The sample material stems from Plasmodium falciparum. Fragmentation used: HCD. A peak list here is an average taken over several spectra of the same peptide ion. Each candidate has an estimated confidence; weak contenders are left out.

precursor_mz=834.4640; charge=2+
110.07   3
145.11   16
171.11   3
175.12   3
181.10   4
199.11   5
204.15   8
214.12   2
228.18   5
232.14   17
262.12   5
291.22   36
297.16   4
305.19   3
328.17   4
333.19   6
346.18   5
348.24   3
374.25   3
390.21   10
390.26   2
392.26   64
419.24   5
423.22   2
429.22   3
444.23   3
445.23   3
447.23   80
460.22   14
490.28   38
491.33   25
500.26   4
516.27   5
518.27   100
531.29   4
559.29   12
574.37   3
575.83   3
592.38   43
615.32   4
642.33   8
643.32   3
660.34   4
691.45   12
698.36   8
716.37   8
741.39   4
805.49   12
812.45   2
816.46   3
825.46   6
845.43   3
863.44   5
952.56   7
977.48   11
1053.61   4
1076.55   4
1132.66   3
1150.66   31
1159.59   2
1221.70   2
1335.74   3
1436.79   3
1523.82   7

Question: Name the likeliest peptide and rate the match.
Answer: [+144.1021]-STGGAPTFNVTVTK[+144.1021], probability 99%

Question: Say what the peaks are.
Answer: 145.11 intact tag, 171.11 internal PT-28, 181.10 internal PT-18, 199.11 internal PT, 204.15 a1, 214.12 internal NV, 232.14 b1, 262.12 internal FN, 291.22 y1, 305.19 a2, 328.17 internal PTF-18, 333.19 b2, 346.18 internal PTF, 374.25 y2-18, 390.21 b3, 392.26 y2, 419.24 a4, 429.22 b4-18, 447.23 b4, 460.22 internal PTFN, 490.28 a5, 491.33 y3, 500.26 b5-18, 518.27 b5, 559.29 internal PTFNV, 574.37 y4-18, 575.83 y9(2+), 592.38 y4, 615.32 b6, 660.34 internal PTFNVT, 691.45 y5, 698.36 b7-18, 716.37 b7, 805.49 y6, 825.46 parent-18(2+), 845.43 b8-18, 863.44 b8, 952.56 y7, 977.48 b9, 1053.61 y8, 1076.55 b10, 1132.66 y9-18, 1150.66 y9, 1159.59 b11-18, 1221.70 y10, 1335.74 y12, 1436.79 y13

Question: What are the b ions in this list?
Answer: b1, b2, b3, b4, b5, b6, b7, b8, b9 and b10.

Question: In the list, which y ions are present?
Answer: y1, y2, y3, y4, y5, y6, y7, y8, y9, y10, y12 and y13.

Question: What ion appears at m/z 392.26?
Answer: The identity of the m/z 392.26 peak is y2: the last 2 residues (TK), charge 1+.